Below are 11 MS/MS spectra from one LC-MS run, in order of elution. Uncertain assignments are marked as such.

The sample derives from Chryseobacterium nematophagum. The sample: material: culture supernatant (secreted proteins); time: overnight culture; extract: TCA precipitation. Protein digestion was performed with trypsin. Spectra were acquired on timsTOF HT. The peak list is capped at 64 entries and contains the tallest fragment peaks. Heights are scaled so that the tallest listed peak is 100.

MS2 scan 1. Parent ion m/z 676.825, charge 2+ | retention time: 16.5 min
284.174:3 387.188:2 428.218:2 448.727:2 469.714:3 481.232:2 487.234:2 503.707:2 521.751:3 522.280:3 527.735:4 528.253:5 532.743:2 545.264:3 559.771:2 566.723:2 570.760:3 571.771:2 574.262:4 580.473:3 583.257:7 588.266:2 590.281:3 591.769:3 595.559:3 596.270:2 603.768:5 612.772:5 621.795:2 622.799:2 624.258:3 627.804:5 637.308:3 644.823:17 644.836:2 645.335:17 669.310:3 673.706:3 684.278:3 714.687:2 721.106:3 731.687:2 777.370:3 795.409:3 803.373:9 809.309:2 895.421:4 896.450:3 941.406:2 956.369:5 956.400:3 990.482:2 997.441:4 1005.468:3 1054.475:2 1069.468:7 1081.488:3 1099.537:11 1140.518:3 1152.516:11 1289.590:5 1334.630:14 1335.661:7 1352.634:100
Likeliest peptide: GLQGGHSGM(ox)DIHK
Estimated confidence: highly likely, 90%
Other contenders: none close
Formula: C55H89N19O19S | Share of listed intensity explained: 49% | Backbone bonds with an ion: 8 of 12
Matched peaks:
- y2+ +HK, 284.174
- y7+, 803.373
- y9+ +GH, 997.441
- y10+ +G, 1054.475
- y10++, 527.735
- y11++ +Q, 591.769
- b7+, 637.308
- b10+ +GM(ox)D, 956.400
- b11+ +I, 1069.468
- b12++ +H, 603.768
- y10-CH4SO+, 990.482
- y11-CH4SO++, 559.771
- y11-NH3++, 583.257
- b9-CH4SO+, 777.370
- b11-CH4SO+, 1005.468
- precursor-CH4SO++, 644.823
- precursor+, 1352.634

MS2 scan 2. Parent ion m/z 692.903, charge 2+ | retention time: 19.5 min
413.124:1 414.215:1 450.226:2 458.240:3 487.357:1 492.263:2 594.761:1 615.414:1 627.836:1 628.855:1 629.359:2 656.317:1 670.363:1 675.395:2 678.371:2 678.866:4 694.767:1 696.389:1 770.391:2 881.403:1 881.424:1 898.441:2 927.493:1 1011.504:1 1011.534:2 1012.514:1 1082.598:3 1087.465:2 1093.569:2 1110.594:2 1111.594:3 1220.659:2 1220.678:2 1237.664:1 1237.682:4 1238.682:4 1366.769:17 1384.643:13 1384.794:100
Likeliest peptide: QLNEREQLVKK
Estimated confidence: highly likely, 90%
Other contenders: none close
Formula: C59H105N19O19 | Share of listed intensity explained: 64% | Backbone bonds with an ion: 5 of 10 | From protein: Phosphoribosylaminoimidazole-succinocarboxamide synthase (purC, A0A3M7TIC6) | Species: Chryseobacterium nematophagum
Matched peaks:
- y4+, 487.357
- y5+ +Q, 615.414
- b6+, 770.391
- b7+ +Q, 898.441
- b8+ +L, 1011.534
- b9+ +V, 1110.594
- b10+ +K, 1238.682
- b7-NH3+, 881.403
- b9-NH3+, 1093.569
- b10-H2O+, 1220.678
- a9+, 1082.598
- precursor+, 1384.794
- b9+ isotope, 1111.594

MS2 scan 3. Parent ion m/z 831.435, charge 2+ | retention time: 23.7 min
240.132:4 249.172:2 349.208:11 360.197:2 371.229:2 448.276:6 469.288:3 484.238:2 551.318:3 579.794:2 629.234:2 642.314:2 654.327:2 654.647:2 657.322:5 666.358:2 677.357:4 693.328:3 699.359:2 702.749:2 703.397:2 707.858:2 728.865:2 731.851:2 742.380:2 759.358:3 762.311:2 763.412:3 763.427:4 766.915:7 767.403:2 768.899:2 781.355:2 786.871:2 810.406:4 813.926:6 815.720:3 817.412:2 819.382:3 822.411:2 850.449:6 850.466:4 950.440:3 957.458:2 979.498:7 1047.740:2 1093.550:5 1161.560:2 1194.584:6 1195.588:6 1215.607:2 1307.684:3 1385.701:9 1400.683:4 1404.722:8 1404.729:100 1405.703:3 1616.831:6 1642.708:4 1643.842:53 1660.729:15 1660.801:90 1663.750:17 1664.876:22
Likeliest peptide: EKPLTNESSEVVTTK
Estimated confidence: almost certain, 99%
Other contenders: none close
Formula: C70H120N18O28 | Share of listed intensity explained: 17% | Backbone bonds with an ion: 11 of 14
Matched peaks:
- y3+ +TTK, 349.208
- y4+ +V, 448.276
- y7+ +SEV, 763.412
- y8+ +S, 850.449
- y9+ +E, 979.498
- y10+ +N, 1093.550
- y11+ +T, 1194.584
- y12+ +L, 1307.684
- y12++, 654.327
- y13+ +P, 1404.722
- y14++ +K, 766.915
- b12++, 657.322
- b13++ +T, 707.858
- b2-H2O+, 240.132
- b5-H2O+, 551.318
- b6-NH3+, 666.358
- y11+ isotope, 1195.588

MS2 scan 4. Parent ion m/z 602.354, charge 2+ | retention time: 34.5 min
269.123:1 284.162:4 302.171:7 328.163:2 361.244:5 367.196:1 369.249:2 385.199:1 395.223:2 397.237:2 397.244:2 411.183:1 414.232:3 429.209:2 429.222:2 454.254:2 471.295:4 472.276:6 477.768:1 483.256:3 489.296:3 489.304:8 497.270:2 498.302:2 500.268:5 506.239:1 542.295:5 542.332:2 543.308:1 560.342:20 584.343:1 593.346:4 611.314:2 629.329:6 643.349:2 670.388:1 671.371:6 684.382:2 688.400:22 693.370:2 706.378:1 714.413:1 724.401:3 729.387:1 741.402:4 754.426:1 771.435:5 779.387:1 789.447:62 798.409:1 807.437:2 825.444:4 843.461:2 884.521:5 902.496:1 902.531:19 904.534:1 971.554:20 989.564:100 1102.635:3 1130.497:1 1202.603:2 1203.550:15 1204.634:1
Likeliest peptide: TLSLTQAQLTK
Estimated confidence: almost certain, 99%
Other contenders: none close
Formula: C52H94N14O18 | Share of listed intensity explained: 77% | Backbone bonds with an ion: 7 of 10
Matched peaks:
- y3+ +LTK, 361.244
- y4+ +Q, 489.304
- y5+ +A, 560.342
- y6+ +Q, 688.400
- y7+ +T, 789.447
- y7++, 395.223
- y8+ +L, 902.531
- y9+ +S, 989.564
- b3+ +TLS, 302.171
- b8+, 843.461
- y4-H2O+, 471.295
- y4-NH3+, 472.276
- y5-H2O+, 542.332
- y6-H2O+, 670.388
- y6-NH3+, 671.371
- y7-H2O+, 771.435
- y8-H2O+, 884.521
- y9-H2O+, 971.554
- b3-H2O+, 284.162
- b4-H2O+, 397.244
- b8-H2O+, 825.444
- precursor-H2O++, 593.346
- internal QAQ, 328.163
- internal LTQA, 414.232
- internal TQAQ, 429.209

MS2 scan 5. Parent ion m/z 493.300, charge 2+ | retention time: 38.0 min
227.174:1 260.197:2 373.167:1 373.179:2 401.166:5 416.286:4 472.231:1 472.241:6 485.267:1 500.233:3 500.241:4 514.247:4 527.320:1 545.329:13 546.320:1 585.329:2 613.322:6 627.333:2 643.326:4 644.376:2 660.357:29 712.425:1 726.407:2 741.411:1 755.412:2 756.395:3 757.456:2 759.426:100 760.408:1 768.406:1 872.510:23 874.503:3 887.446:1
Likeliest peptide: LLVDEGVIK
Estimated confidence: almost certain, 99%
Other contenders: none close
Formula: C45H80N10O14 | Share of listed intensity explained: 80% | Backbone bonds with an ion: 7 of 8 | From protein: Glutamine--fructose-6-phosphate aminotransferase [isomerizing] (glmS, A0A3M7L8C3) | Species: Chryseobacterium nematophagum
Matched peaks:
- y2+ +IK, 260.197
- y4+ +GV, 416.286
- y5+ +E, 545.329
- y6+ +D, 660.357
- y7+ +V, 759.426
- y8+ +L, 872.510
- b2+ +LL, 227.174
- b6+, 627.333
- b7+ +V, 726.407
- y5-H2O+, 527.320
- y6-NH3+, 643.326
- y7-H2O+, 741.411
- internal VDEG, 401.166

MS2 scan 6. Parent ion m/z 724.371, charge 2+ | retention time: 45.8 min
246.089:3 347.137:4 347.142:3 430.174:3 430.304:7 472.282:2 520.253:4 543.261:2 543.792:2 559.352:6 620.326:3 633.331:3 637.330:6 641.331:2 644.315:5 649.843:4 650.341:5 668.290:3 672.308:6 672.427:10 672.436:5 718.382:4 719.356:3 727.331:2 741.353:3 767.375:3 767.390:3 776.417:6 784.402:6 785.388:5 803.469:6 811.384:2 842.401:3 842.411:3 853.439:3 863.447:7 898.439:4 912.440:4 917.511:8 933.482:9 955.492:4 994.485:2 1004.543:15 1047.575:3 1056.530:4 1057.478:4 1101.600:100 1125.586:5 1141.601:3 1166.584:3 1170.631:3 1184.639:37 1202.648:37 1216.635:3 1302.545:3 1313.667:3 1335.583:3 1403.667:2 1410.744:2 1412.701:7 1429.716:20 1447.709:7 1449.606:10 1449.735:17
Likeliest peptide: MNTPSNMLELGIK
Estimated confidence: almost certain, 99%
Other contenders: none close
Formula: C61H106N16O20S2 | Share of listed intensity explained: 52% | Backbone bonds with an ion: 8 of 12
Matched peaks:
- y4+, 430.304
- y5+ +E, 559.352
- y6+ +L, 672.427
- y7+ +M, 803.469
- y8+ +N, 917.511
- y9+ +S, 1004.543
- y10+ +P, 1101.600
- y11+ +T, 1202.648
- b2+ +MN, 246.089
- b3+ +T, 347.137
- y11-H2O+, 1184.639
- y12-H2O++, 649.843
- y12-NH3++, 650.341
- internal PSNM, 430.174
- internal PSNML, 543.261

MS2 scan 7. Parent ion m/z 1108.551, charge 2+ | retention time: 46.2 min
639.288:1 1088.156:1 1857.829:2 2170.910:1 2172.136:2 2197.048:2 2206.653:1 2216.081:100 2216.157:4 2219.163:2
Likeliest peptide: VYFNDGEMSKEELSDIIVK
Estimated confidence: about even, 60%
Other contenders: none of these (about even, 40%)
Matched peaks:
- b5+, 639.288
- b16+, 1857.829
- precursor+, 2216.081

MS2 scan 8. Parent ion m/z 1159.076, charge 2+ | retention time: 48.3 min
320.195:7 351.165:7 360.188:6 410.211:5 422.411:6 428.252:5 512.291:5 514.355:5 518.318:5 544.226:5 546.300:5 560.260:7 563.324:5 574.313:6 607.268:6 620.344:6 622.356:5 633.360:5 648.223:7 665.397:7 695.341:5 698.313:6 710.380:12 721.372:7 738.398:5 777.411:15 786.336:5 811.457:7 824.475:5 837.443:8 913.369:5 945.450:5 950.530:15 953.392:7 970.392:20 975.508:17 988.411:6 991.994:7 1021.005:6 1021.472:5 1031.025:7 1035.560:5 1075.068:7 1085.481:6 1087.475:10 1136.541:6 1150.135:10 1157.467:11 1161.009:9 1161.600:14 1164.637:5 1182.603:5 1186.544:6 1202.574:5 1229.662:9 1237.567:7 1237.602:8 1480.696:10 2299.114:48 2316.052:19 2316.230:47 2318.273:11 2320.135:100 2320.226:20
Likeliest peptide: VASGIYFVLMTNEDGSDKATAK
Estimated confidence: highly likely, 90%
Other contenders: none close
Formula: C101H161N25O35S | Share of listed intensity explained: 11% | Backbone bonds with an ion: 7 of 21
Matched peaks:
- y6+, 633.360
- y8+ +GS, 777.411
- y10+ +ED, 1021.472
- y14+, 1480.696
- y17++ +YFV, 945.450
- b5+, 428.252
- b8+ +YFV, 837.443
- b9+ +L, 950.530
- b11+ +MT, 1182.603

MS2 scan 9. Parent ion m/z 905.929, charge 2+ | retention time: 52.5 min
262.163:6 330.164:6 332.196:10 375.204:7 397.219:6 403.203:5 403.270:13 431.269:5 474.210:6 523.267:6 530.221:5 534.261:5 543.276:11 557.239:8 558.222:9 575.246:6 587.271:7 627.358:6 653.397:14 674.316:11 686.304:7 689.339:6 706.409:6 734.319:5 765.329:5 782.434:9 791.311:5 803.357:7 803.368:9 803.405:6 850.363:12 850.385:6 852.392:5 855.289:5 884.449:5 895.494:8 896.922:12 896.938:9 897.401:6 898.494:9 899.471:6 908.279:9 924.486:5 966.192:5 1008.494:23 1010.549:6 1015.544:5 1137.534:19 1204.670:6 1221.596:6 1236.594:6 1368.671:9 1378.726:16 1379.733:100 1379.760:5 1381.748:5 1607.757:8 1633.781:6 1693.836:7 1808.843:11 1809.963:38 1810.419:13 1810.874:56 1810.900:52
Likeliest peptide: TDLMNVEPM(ox)EFIMPK
Estimated confidence: highly likely, 85%
Other contenders: none of these (less likely, 15%)
Formula: C79H127N17O25S3 | Share of listed intensity explained: 17% | Backbone bonds with an ion: 5 of 14 | From protein: Beta sliding clamp (dnaN, A0A3M7TGK3) | Species: Chryseobacterium nematophagum
Matched peaks:
- y3+ +MPK, 375.204
- y8+, 1008.494
- y9+ +E, 1137.534
- y10+ +V, 1236.594
- b3+ +TDL, 330.164
- b5+ +MN, 575.246
- b6+ +V, 674.316
- b7+ +E, 803.357
- b5-H2O+, 557.239
- b5-NH3+, 558.222
- precursor-H2O++, 896.922
- precursor-NH3++, 897.401

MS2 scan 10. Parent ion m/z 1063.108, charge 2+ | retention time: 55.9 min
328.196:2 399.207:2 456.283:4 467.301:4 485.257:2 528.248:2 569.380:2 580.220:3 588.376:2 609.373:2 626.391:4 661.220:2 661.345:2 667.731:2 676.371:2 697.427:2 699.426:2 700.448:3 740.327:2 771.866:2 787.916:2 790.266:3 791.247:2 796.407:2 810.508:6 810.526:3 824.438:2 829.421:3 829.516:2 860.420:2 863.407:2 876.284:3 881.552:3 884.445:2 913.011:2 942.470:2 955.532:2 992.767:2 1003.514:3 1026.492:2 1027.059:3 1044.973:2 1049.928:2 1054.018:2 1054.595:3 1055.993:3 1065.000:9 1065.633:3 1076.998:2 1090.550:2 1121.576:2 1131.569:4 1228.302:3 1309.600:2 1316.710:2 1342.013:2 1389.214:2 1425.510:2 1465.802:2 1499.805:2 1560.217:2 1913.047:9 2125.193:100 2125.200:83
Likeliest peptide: VIKDGLAIAIEPMINLGTEK
Estimated confidence: highly likely, 90%
Other contenders: none close
Formula: C95H165N23O29S | Share of listed intensity explained: 36% | Backbone bonds with an ion: 8 of 19 | From protein: Methionine aminopeptidase (map, A0A3M7LEL4) | Species: Chryseobacterium nematophagum
Matched peaks:
- y6+, 661.345
- y10+, 1131.569
- y14+, 1499.805
- y18+, 1913.047
- b4+, 456.283
- b6+ +GL, 626.391
- b7+ +A, 697.427
- b8+ +I, 810.508
- b9+ +A, 881.552
- b6-NH3+, 609.373
- precursor-NH3++, 1054.595
- precursor+, 2125.200

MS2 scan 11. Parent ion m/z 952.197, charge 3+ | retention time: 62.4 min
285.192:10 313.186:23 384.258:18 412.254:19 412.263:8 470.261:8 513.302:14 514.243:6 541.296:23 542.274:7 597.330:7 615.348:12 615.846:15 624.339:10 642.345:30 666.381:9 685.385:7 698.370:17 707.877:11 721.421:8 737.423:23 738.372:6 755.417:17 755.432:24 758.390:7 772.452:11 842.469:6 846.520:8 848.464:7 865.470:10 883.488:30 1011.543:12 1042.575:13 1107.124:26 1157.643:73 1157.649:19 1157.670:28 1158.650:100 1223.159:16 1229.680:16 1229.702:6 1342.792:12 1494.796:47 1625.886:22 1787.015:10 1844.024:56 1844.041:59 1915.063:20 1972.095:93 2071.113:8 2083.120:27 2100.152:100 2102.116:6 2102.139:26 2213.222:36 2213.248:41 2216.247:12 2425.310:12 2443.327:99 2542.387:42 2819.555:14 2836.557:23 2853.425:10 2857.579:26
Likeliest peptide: AAGLVETLQGAGPFTVLAPTDAAFAKLPK
Estimated confidence: highly likely, 90%
Other contenders: none close
Formula: C132H212N32O38 | Share of listed intensity explained: 70% | Backbone bonds with an ion: 13 of 28
Matched peaks:
- y11+, 1158.650
- y12+ +A, 1229.680
- y12++, 615.348
- y13+ +L, 1342.792
- y14++ +V, 721.421
- y17+ +PFT, 1787.015
- y18+ +G, 1844.024
- y19+ +A, 1915.063
- y20+ +G, 1972.095
- y21+ +Q, 2100.152
- y22+ +L, 2213.222
- y22++, 1107.124
- y23++ +T, 1157.643
- y24+ +E, 2443.327
- y25+ +V, 2542.387
- b4+, 313.186
- b5+ +V, 412.254
- b6+ +E, 541.296
- b7+ +T, 642.345
- b8+ +L, 755.432
- b9+ +Q, 883.488
- b11+ +GA, 1011.543
- b17+, 1625.886
- y21-NH3+, 2083.120
- y24-H2O+, 2425.310
- b7-H2O+, 624.339
- b8-H2O+, 737.423
- b9-H2O+, 865.470
- b16-H2O+, 1494.796
- a4+, 285.192
- a5+, 384.258
- a6+, 513.302
- y12++ isotope, 615.846